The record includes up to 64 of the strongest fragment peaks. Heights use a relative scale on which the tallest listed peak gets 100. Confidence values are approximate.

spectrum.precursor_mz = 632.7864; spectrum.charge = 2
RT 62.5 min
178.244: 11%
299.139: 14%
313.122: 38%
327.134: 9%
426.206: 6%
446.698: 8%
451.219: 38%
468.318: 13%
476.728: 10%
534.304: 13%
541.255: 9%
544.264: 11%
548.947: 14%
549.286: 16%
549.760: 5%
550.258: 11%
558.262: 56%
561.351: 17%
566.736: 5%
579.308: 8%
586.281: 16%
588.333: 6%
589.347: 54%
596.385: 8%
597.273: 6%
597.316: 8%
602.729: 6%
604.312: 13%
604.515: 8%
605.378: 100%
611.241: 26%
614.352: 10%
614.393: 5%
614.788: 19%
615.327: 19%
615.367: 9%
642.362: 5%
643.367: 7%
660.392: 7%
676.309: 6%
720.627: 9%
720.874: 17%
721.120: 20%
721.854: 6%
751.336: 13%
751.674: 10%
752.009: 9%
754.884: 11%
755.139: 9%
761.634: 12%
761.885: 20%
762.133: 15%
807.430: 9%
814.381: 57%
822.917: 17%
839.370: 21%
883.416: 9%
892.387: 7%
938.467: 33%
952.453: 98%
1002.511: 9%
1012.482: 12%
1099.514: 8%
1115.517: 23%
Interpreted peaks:
mz,ion
313.122,y2
426.206,y3
476.728,b8 2+
558.262,b9 2+
676.309,b6
839.370,b7
952.453,b8
1115.517,b9
Top candidate: GRFDEAYIYM (good)
Monoisotopic mass: 1263.5594 Da
Bonds covered: 4 of 9
Measured neutral mass: 1263.558 Da

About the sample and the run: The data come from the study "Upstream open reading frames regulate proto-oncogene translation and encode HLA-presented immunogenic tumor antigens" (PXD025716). Sample species: Homo sapiens. Conditions of this sample: material: CD34-enriched hematopoietic progenitor cells from mobilized blood; clinical group: benign (no hematological malignancy); extract: HLA class I peptides (W6/32 immunoaffinity); method: nano-LC-MS/MS, Orbitrap Fusion Lumos, CID, positive. Enzyme field: none; sample not digested. Fragmentation = CID.